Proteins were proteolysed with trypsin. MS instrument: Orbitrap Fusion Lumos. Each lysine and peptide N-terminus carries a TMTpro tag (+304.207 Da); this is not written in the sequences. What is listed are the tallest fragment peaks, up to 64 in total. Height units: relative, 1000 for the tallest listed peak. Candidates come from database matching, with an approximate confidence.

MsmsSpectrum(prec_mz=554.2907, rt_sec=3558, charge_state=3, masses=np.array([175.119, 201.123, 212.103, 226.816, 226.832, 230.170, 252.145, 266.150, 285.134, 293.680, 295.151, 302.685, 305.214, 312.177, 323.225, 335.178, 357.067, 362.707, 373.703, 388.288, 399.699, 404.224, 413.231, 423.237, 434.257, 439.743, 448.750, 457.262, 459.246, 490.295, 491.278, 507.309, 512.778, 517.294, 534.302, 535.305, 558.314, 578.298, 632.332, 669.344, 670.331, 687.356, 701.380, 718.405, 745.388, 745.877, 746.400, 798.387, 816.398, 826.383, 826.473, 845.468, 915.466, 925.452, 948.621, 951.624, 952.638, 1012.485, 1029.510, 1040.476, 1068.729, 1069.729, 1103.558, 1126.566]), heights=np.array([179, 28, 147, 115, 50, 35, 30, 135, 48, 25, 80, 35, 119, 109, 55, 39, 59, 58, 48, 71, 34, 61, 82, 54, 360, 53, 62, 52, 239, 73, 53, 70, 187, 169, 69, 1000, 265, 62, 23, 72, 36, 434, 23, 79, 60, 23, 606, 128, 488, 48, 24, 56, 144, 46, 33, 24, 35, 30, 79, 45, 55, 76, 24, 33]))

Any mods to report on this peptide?
No modifications to list.

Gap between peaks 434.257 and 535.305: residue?
The separation is 101.048, consistent with threonine (T) at residue mass 101.048.

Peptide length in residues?
It has 11 residues.

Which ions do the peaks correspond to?
b2	535.31
b4	746.40
y6	816.40
y5	687.36
b1	434.26
y4	558.31
y3	459.25
y1	175.12
b2-H2O	517.29
int PN	212.10
y7	915.47
y6-H2O	798.39
whole tag	305.21
y2	312.18
y2-NH3	295.15
a4	718.41
y8	1029.51
y5-H2O	669.34
a2	507.31
b5	845.47
int FH	285.13
y5-H2O++	335.18
y5-NH3	670.33
y6-H2O++	399.70
y9	1126.57
y8-NH3	1012.49
b7	1103.56

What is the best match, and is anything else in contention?
ETPNVEEVFHR (prob. 99%)

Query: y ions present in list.
y1, y2, y3, y4, y5, y6, y7, y8 and y9.